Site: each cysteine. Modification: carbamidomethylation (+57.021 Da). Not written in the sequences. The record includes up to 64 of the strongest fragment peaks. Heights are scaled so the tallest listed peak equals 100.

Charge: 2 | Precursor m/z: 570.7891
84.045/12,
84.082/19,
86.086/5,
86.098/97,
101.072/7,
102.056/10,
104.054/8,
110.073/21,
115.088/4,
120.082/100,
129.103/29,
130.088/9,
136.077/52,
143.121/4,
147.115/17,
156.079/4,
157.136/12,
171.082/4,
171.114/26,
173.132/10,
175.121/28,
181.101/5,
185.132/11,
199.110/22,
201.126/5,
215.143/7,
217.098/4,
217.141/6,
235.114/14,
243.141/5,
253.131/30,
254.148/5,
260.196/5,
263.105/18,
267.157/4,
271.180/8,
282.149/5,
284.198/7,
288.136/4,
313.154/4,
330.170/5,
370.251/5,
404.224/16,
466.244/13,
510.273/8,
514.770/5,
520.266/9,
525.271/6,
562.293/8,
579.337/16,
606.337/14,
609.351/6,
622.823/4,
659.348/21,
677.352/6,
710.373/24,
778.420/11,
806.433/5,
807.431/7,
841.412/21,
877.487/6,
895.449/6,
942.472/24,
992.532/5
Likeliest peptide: TPTMMLYAGR, almost certain
PTMs: none
Formula: C49H81N13O14S2
Calculated mass: 1139.5467 Da
Error: +14.8 ppm
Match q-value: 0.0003
Protein: Branched-chain alpha-ketoacid dehydrogenase kinase (BCKDK, O14874)
Neutral mass: 1139.564 Da
Peptide ends: one end was not made by the enzyme
Identified fragments:
ion	m/z
y(1)	175.12
y(4)	466.24
y(5)	579.34
y(6)	710.37
y(7)	841.41
y(8)	942.47
y(9) 2+	520.27
b(2)	199.11
b(2)-H2O	181.10
b(3)-H2O	282.15
a(2)	171.11
L/I immonium	86.10
M immonium	104.05
Y immonium	136.08

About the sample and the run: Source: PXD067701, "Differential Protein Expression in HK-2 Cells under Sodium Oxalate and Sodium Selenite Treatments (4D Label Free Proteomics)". The origin of the sample is Homo sapiens. The protein sample was treated with trypsin for digestion. Acquisition details: instrument Q Exactive, fragmentation HCD.